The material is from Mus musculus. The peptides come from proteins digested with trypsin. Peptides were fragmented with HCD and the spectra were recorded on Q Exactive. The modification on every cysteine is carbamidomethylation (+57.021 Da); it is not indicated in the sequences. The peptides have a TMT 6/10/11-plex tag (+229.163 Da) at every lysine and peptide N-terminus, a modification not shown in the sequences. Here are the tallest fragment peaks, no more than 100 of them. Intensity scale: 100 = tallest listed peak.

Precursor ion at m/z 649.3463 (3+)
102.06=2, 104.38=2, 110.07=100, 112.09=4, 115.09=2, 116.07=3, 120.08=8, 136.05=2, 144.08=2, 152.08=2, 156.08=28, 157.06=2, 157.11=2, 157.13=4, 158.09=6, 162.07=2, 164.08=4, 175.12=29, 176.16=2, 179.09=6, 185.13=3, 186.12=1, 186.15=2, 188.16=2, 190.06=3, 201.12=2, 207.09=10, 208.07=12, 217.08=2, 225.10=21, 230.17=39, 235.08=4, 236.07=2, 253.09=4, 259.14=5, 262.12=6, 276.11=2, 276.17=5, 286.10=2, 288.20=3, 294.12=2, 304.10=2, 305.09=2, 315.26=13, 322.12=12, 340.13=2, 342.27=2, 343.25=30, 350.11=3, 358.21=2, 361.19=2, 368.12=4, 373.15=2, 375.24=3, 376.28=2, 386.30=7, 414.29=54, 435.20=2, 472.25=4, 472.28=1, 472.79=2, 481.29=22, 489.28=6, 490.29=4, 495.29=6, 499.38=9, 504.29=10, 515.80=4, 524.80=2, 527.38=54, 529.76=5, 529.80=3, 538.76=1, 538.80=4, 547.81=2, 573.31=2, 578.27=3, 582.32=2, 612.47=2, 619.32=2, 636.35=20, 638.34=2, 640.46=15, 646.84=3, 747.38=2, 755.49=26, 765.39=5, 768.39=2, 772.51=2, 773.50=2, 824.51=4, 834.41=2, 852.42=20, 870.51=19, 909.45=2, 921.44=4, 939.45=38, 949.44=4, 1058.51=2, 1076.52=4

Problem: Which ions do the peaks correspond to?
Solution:
y1 +R: 175.12
y2 +T: 276.17
y3 +V: 375.24
y4 +N: 489.28
y5 +F: 636.35
y6 +E: 765.39
y7 +S: 852.42
y8 +S: 939.45
y9 +H: 1076.52
y9++: 538.76
b1 +L: 343.25
b2 +A: 414.29
b3 +L: 527.38
b4 +L: 640.46
b5 +D: 755.49
b6 +N[+0.9840]: 870.51
b7++ +H: 504.29
b8++ +S: 547.81
y1-H2O: 157.11
y1-NH3: 158.09
y2-NH3: 259.14
y3-NH3: 358.21
y4-NH3: 472.25
y5-NH3: 619.32
y6-H2O: 747.38
y7-H2O: 834.41
y8-H2O: 921.44
y9-H2O: 1058.51
y9-H2O++: 529.76
b7-H2O++: 495.29
b8-H2O++: 538.80
b9-H2O++: 582.32
b10-H2O++: 646.84
a1: 315.26
a2: 386.30
a3: 499.38
a4: 612.47
internal AL-CO: 157.13
internal AL: 185.13
internal VT: 201.12
internal HS-H2O: 207.09
internal SE: 217.08
internal HS: 225.10
internal N[+0.9840]H: 253.09
internal FN: 262.12
internal N[+0.9840]HS-H2O: 322.12
internal N[+0.9840]HS: 340.13
internal FNV: 361.19
internal DN[+0.9840]H: 368.12
imm E: 102.06
imm H: 110.07
imm R-NH3: 112.09
imm F: 120.08
whole tag: 230.17

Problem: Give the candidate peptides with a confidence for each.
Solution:
* LALLDN[+0.9840]HSSEFNVTR, 99%

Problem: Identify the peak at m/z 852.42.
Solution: Identity of m/z 852.42: y7 - the last 7 residues (SEFNVTR), charge 1+.

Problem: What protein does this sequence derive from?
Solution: Lon protease homolog, mitochondrial (Lonp1, Q8CGK3), residues 434 to 448.